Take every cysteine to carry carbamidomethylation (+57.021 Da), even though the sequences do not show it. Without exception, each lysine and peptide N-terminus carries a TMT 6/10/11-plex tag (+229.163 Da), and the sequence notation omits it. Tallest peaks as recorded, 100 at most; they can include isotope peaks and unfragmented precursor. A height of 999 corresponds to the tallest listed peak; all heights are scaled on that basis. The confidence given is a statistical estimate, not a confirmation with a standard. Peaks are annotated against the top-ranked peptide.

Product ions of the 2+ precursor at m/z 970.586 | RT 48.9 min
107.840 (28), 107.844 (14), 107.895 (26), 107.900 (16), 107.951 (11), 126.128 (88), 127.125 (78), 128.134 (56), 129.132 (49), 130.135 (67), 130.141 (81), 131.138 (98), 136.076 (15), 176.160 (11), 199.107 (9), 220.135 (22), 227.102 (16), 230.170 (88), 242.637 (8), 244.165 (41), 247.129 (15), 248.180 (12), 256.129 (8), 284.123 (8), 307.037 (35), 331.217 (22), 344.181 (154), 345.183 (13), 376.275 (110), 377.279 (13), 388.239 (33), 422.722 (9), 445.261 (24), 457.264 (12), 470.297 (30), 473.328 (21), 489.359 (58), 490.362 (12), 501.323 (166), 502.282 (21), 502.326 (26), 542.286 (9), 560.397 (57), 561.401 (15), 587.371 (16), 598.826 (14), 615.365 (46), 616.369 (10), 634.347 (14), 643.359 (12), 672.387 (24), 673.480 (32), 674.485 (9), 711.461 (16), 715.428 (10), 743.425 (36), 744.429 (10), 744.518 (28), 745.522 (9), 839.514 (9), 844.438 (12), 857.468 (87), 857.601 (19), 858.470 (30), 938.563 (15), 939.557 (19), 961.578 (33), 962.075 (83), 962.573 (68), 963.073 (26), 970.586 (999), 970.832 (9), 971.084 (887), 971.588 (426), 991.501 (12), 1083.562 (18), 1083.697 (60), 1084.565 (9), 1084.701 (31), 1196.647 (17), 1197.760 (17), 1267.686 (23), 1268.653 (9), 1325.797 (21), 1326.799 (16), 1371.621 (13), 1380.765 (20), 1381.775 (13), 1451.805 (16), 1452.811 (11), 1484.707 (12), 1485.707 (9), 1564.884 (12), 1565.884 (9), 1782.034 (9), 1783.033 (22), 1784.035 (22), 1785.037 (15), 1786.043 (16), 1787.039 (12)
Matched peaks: 376.275 (y1 +K), 489.359 (y2 +L), 560.397 (y3 +A), 673.480 (y4 +L), 744.518 (y5 +A), 857.601 (y6 +L), 1083.697 (y8 +PE), 1325.797 (y11 +GAN), 331.217 (b1 +T), 445.261 (b2 +N), 502.282 (b3 +G), 615.365 (b4 +L), 672.387 (b5 +G), 743.425 (b6 +A), 857.468 (b7 +N), 1083.562 (b9 +PE), 1196.647 (b10 +L), 1267.686 (b11 +A), 1380.765 (b12 +L), 1451.805 (b13 +A), 1564.884 (b14 +L), 587.371 (a4), 715.428 (a6), 961.578 (parent-H2O 2+), 962.075 (parent-NH3 2+), 970.586 (parent 2+), 199.107 (PE-CO internal), 227.102 (PE internal), 230.170 (cleaved tag), 126.128 (reporter ion), 127.125 (reporter ion), 128.134 (reporter ion), 129.132 (reporter ion), 130.135 (reporter ion), 130.141 (reporter ion), 131.138 (reporter ion), 377.279 (y1 M+1), 490.362 (y2 M+1), 561.401 (y3 M+1), 616.369 (b4 M+1), 674.485 (y4 M+1), 744.429 (b6 M+1), 745.522 (y5 M+1), 858.470 (b7 M+1), 962.573 (parent-NH3 2+ M+1), 963.073 (parent-NH3 2+ M+2), 971.084 (parent 2+ M+1), 971.588 (parent 2+ M+2), 1084.565 (b9 M+1), 1084.701 (y8 M+1), 1326.799 (y11 M+1), 1381.775 (b12 M+1), 1452.811 (b13 M+1), 1565.884 (b14 M+1)
Putative peptide: TNGLGANPELALALK - 0.99
Formula: C81[13C]8H152N20[15N]2O25
Calculated mass: 1939.1508 Da
Matched intensity: 80%
Backbone bonds with an ion: 13 of 14
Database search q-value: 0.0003
Neutral mass: 1939.157 Da
Order not fixed by the main ion series: P8-E9

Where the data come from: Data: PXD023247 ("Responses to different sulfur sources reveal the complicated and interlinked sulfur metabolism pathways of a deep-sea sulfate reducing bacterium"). The sample analysed here came from Oceanidesulfovibrio marinus. Conditions of this sample: run type: fraction series; strain: CS1; material: cells. Digestion enzyme: trypsin. Instrument: Q Exactive Plus (fragmentation by HCD).